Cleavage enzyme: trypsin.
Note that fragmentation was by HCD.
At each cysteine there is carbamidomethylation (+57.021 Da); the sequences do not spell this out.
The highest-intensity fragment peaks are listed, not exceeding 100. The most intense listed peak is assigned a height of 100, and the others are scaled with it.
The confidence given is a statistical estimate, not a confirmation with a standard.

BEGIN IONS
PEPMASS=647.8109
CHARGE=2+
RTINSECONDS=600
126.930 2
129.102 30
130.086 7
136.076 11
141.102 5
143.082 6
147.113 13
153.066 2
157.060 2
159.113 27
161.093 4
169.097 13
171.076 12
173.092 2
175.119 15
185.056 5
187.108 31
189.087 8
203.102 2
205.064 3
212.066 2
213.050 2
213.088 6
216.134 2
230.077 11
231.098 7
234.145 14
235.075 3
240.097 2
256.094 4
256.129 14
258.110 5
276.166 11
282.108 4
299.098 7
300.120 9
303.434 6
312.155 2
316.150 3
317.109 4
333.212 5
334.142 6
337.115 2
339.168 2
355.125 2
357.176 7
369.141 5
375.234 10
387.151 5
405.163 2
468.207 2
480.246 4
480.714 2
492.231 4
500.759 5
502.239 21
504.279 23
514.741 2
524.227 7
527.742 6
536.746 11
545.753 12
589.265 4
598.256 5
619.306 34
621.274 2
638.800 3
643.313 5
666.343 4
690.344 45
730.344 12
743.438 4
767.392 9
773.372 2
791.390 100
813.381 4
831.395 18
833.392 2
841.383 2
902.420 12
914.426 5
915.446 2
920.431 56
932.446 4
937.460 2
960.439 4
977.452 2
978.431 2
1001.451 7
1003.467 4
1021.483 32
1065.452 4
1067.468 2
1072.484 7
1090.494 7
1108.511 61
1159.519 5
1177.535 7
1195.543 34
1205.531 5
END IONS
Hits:
  VSSTETADEVTR (almost certain)
Formula: C51H87N15O24 | Theoretical neutral mass: 1293.6048 Da | Matched intensity: 65% | Bonds covered: 11 of 11 | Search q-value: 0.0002 | Precursor neutral mass: 1293.607 Da | Order not fixed by the main ion series: none
Ion assignments:
- y(1), 175.119
- y(2), 276.166
- y(3), 375.234
- y(4), 504.279
- y(5), 619.306
- y(6), 690.344
- y(7), 791.390
- y(8), 920.431
- y(9), 1021.483
- y(10), 1108.511
- y(11), 1195.543
- b(2), 187.108
- y(7)-H2O, 773.372
- y(8)-H2O, 902.420
- y(9)-H2O, 1003.467
- y(9)-H2O^2, 502.239
- y(10)-H2O, 1090.494
- y(10)-H2O^2, 545.753
- y(11)-H2O, 1177.535
- y(11)-H2O^2, 589.265
- b(2)-H2O, 169.097
- b(3)-H2O, 256.129
- b(4)-H2O, 357.176
- b(10)-H2O, 1001.451
- a(2), 159.113
- precursor-H2O^2, 638.800
- int(ST-CO), 161.093
- int(ST-H2O), 171.076
- int(TA), 173.092
- int(ST), 189.087
- int(TE-CO), 203.102
- int(TE-H2O), 213.088
- int(TE), 231.098
- int(SSTE), 405.163
Further peaks fit a co-eluting peptide: DNSM[+15.9949]TSYM[+15.9949]VSK/2 at m/z 647.77, with y(1) 147.113, b(2) 230.077, y(2) 234.145, b(3) 317.109, y(3) 333.212, y(4) 480.246, y(5) 643.313, y(6) 730.344, y(7) 831.395, y(8) 978.431, y(9) 1065.452